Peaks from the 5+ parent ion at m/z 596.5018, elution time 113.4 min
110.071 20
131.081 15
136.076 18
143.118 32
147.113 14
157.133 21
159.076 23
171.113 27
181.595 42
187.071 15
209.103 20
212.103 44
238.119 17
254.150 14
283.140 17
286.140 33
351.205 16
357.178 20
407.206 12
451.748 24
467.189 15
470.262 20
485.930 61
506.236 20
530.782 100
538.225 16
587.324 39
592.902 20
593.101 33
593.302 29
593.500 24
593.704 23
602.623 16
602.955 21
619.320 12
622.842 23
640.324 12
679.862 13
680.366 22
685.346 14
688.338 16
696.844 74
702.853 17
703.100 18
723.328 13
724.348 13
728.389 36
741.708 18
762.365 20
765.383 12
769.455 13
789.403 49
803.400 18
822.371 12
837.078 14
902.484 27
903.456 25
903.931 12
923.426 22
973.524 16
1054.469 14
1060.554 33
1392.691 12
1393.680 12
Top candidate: VADALTNAVAHVDDMPNALSALSD[Dehydrated]LHAHK
Confidence: 65%
Also possible: VADALTNAVAHVDDMPNALSALS[Dehydrated]DLHAHK 15%
The peaks do not settle the modification site.
Neutral mass: 2977.473 Da
Assignments for the leading candidate: 110.071 imm(H), 131.081 int. SA-CO, 143.118 a2, 147.113 y1, 159.076 int. SA, 171.113 b2, 187.071 int. AD, 209.103 int. AH, 212.103 int. PN, 283.140 int. PNA, 286.140 b3, 357.178 b4, 451.748 y8++, 467.189 int. HVDD, 470.262 b5, 485.930 y14+++, 530.782 y10++, 587.324 y11++, 592.902 precursor-H2O^5, 593.101 precursor-NH3^5, 593.302 precursor-NH3^5 13C, 593.500 precursor-NH3^5 13C2, 593.704 precursor-NH3^5 13C3, 622.842 y12++, 679.862 y13++, 685.346 b7, 696.844 b14++, 728.389 y14++, 741.708 y21+++, 762.365 b15++, 765.383 y22+++, 789.403 y7, 803.400 y23+++, 837.078 y24+++, 902.484 y8, 973.524 y9, 1060.554 y10, 1392.691 b14

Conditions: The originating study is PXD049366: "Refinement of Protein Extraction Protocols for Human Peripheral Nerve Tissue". organism=Homo sapiens. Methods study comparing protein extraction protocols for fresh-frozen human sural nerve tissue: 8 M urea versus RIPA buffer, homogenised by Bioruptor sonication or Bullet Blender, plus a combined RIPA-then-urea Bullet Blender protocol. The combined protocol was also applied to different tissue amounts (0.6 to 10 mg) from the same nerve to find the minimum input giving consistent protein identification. Conditions of this sample: material: sural nerve tissue, fresh frozen; extract: RIPA buffer then 8 M urea, Bullet Blender; dose: 10000 µg tissue. Proteins were digested with trypsin. These are HCD spectra acquired on Orbitrap Eclipse.